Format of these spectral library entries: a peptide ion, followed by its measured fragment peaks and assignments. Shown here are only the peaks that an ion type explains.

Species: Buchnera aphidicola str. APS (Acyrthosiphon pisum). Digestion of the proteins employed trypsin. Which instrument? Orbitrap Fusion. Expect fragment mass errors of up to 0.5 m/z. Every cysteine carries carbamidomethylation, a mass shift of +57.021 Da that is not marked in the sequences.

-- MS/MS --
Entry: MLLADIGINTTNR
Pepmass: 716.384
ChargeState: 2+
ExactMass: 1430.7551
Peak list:
157.17,9 [y(1)-H2O+]
175.16,12 [y(1)+]
217.16,100 [a(2)+]
227.21,11 [b(2)-H2O+]
245.11,57 [b(2)+]
358.30,17 [b(3)+]
544.39,17 [b(5)+]
605.31,23 [y(5)+]
657.56,6 [b(6)+]
718.45,14 [y(6)+]
758.41,10 [y(7)-NH3+]
775.46,75 [y(7)+]
776.47,15 [y(7)+ iso1]
888.57,46 [y(8)+]
1003.58,47 [y(9)+]
1004.57,17 [y(9)+ iso1]
1074.64,61 [y(10)+]
1075.67,17 [y(10)+ iso1]
1187.76,35 [y(11)+]
1188.79,10 [y(11)+ iso1]
ID confidence: 99%

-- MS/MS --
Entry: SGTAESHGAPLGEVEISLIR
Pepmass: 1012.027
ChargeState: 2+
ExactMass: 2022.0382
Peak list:
157.18,7 [y(1)-H2O+]
175.10,25 [y(1)+]
228.18,9 [b(3)-H2O+]
299.17,10 [b(4)-H2O+]
383.22,7 [y(3)-H2O+]
428.22,9 [b(5)-H2O+]
488.37,13 [y(4)+]
515.36,10 [b(6)-H2O+]
601.48,23 [y(5)+]
602.36,7 [y(5)+ iso1]
642.35,12 [a(7)+]
652.36,17 [b(7)-H2O+]
653.51,7 [b(7)-H2O+ iso1]
670.29,17 [b(7)+]
709.27,14 [b(8)-H2O+]
727.45,24 [b(8)+]
730.46,13 [y(6)+]
746.05,28 [y(14)++]
770.41,19 [a(9)+]
780.33,9 [b(9)-H2O+]
789.66,19 [y(15)++]
798.42,50 [b(9)+]
799.44,15 [b(9)+ iso1]
829.57,11 [y(7)+]
854.20,18 [y(16)++]
889.60,17 [y(17)++]
1003.20,29 [prec-H2O++]
1225.73,100 [y(11)+]
1226.73,66 [y(11)+ iso1]
1296.80,18 [y(12)+]
1297.95,10 [y(12)+ iso1]
1353.89,52 [y(13)+]
1354.85,40 [y(13)+ iso1]
1490.92,10 [y(14)+]
ID confidence: 99%

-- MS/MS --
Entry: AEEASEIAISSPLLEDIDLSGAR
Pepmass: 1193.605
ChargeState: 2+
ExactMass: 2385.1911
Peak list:
173.18,47 [a(2)+]
201.15,43 [b(2)+]
330.22,57 [b(3)+]
401.34,43 [b(4)+]
503.47,65 [y(5)+]
617.49,34 [b(6)+]
730.38,34 [b(7)+]
801.41,100 [b(8)+]
802.35,33 [b(8)+ iso1]
914.60,24 [b(9)+]
984.86,25 [y(19)-H2O++]
1088.72,41 [y(10)+ or b(11)+]
1298.77,57 [y(12)+ or b(13)+]
1385.91,56 [y(13)+]
1473.10,57 [y(14)+]
1473.95,40 [y(14)+ iso1]
1585.89,35 [y(15)+]
ID confidence: 99%

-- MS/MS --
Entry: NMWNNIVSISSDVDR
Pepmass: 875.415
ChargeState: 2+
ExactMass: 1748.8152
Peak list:
157.13,20 [y(1)-H2O+]
159.01,57 [Imm-W]
175.21,50 [y(1)+]
218.06,29 [a(2)+]
229.16,20 [b(2)-NH3+]
246.14,29 [b(2)+]
389.24,30 [y(3)+]
432.21,31 [b(3)+]
487.25,20 [y(4)-NH3+]
591.38,18 [y(5)+]
660.36,17 [b(5)+]
678.35,48 [y(6)+]
679.35,21 [y(6)+ iso1]
756.47,16 [b(6)-NH3+]
878.45,93 [y(8)+]
879.49,36 [y(8)+ iso1]
977.62,100 [y(9)+]
978.53,49 [y(9)+ iso1]
1090.65,24 [y(10)+]
1204.66,30 [y(11)+]
1318.77,34 [y(12)+]
1319.82,24 [y(12)+ iso1]
ID confidence: 99%

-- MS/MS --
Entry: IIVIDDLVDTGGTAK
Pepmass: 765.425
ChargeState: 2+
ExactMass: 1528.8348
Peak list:
129.17,48 [y(1)-H2O+]
147.18,25 [y(1)+]
199.24,78 [a(2)+]
227.22,100 [b(2)+]
326.31,32 [b(3)+]
376.21,17 [y(4)+]
411.44,11 [a(4)+]
433.38,18 [y(5)+]
534.38,31 [y(6)+]
649.35,21 [y(7)+]
748.42,33 [y(8)+]
749.40,11 [y(8)+ iso1]
861.57,13 [y(9)+]
881.51,14 [b(8)+]
976.46,14 [y(10)+]
1091.65,85 [y(11)+]
1092.63,17 [y(11)+ iso1]
1204.74,44 [y(12)+]
1205.69,13 [y(12)+ iso1]
1303.75,37 [y(13)+]
ID confidence: 99%

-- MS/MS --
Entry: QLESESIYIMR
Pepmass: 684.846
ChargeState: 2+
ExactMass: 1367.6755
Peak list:
136.20,39 [Imm-Y]
158.13,8 [y(1)-NH3+]
175.15,37 [y(1)+]
214.18,51 [a(2)+]
224.25,24 [b(2)-H2O+]
242.13,18 [b(2)+]
288.16,9 [y(2)-H2O+]
289.17,13 [y(2)-NH3+]
306.26,22 [y(2)+]
353.19,16 [b(3)-H2O+]
354.23,16 [b(3)-NH3+]
419.34,17 [y(3)+]
441.21,12 [b(4)-NH3+]
458.36,8 [b(4)+]
582.39,39 [y(4)+]
583.48,15 [y(4)+ iso1]
676.05,100 [prec-H2O++]
695.49,14 [y(5)+]
782.48,51 [y(6)+]
783.41,29 [y(6)+ iso1]
911.51,24 [y(7)+]
998.56,49 [y(8)+]
999.57,28 [y(8)+ iso1]
1127.60,70 [y(9)+]
1128.66,47 [y(9)+ iso1]
ID confidence: 99%